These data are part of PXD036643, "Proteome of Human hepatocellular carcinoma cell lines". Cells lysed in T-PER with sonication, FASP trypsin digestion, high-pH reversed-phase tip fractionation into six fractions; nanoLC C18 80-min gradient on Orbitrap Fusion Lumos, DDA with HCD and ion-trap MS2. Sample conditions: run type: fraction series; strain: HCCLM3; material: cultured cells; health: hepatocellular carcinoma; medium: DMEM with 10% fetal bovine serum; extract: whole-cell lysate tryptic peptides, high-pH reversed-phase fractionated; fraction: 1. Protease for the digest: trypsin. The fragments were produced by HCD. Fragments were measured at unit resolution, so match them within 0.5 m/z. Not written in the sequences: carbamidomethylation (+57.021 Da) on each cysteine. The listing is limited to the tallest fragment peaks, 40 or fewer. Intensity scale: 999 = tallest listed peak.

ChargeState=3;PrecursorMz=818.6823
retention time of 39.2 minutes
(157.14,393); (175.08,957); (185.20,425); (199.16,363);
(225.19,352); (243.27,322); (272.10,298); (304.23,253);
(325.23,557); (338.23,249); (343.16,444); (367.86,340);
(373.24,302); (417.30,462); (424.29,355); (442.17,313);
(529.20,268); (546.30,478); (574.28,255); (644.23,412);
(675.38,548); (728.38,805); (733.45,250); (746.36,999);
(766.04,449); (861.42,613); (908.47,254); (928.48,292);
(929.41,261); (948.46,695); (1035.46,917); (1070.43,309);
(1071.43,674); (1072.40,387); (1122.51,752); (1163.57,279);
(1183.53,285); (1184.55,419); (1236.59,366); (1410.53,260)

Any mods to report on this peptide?
Yes. Mods: acetylation on the N-terminus.

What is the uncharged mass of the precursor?
2453.025 Da, where the mass equals 3 times (m/z − 1.00728).

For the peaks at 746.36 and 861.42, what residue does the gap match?
Here the gap is 115.06, a match for aspartate (D) with its residue mass of 115.03.

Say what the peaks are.
175.08 (y1 +R) | 304.23 (y2 +E) | 417.30 (y3 +L) | 546.30 (y4 +E) | 675.38 (y5 +E) | 338.23 (y5++) | 746.36 (y6 +A) | 861.42 (y7 +D) | 948.46 (y8 +S) | 1035.46 (y9 +S) | 1122.51 (y10 +S) | 1236.59 (y11 +N) | 1410.53 (y13 +SS) | 185.20 (b2 +(+42.01)-AA) | 529.20 (y4-NH3) | 157.14 (a2 or y1-H2O)

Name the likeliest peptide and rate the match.
(+42.01)-AAPSGTVSDSESSNSSSDAEELER
Probability: 0.99

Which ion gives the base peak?
Assignment for m/z 746.36: y6, i.e. the last 6 residues (AEELER), charge 1+.